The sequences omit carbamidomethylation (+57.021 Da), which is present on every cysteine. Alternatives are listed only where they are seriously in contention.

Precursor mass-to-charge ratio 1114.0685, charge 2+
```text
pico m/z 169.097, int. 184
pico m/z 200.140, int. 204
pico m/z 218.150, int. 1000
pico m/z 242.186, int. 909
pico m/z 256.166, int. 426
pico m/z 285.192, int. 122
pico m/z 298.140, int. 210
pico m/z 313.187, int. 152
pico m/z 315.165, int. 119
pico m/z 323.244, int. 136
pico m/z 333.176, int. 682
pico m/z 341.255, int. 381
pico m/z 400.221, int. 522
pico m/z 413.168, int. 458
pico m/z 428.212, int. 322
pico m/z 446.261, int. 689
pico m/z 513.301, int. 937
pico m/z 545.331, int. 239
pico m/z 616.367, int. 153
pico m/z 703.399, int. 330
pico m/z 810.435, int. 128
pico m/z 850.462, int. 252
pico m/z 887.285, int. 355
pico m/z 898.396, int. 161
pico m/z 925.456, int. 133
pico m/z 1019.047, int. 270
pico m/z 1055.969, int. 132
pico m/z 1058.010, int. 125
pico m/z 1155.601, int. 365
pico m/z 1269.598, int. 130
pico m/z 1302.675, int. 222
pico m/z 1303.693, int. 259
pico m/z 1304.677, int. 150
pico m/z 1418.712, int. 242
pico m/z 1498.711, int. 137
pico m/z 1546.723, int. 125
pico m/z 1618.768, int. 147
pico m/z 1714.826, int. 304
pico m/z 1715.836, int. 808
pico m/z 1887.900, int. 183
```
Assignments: y2 at 218.150, y3 at 333.176, y4 at 446.261, y5 at 545.331, y6 at 616.367, y7 at 703.399, y8 at 850.462, y11 at 1155.601, y12 at 1302.675, y14 at 1546.723, y16 at 1714.826, b2 at 242.186, b3 at 341.255, b5 at 513.301, b8 at 810.435, b9 at 925.456, y2-18 at 200.140, y3-18 at 315.165, b3-18 at 323.244, internal-PA at 169.097, internal-KVG at 285.192, internal-PAE at 298.140, internal-KVGD at 400.221, internal-DPAE at 413.168
Assignment: IKVGDPAEDFGTFFSAVIDAK [99%]
Precursor mass error: +0.7 ppm
Explained intensity: 69%
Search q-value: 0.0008
Protein's organism: Mus musculus
Neutral mass: 2226.122 Da
Order not fixed by the main ion series: I1-K2, G4-D5, P6-A7, G11-F13, A20-K21

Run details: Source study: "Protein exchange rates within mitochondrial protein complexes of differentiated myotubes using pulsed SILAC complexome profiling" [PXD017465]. The analysed material came from Mus musculus. Conditions of this sample: strain: C2C12; material: differentiated myotubes, mitochondrial fraction; treatment: pulsed SILAC heavy arginine and lysine; time: 7 hours labelling. The protease here was trypsin. Spectra from Q Exactive, fragmentation method HCD.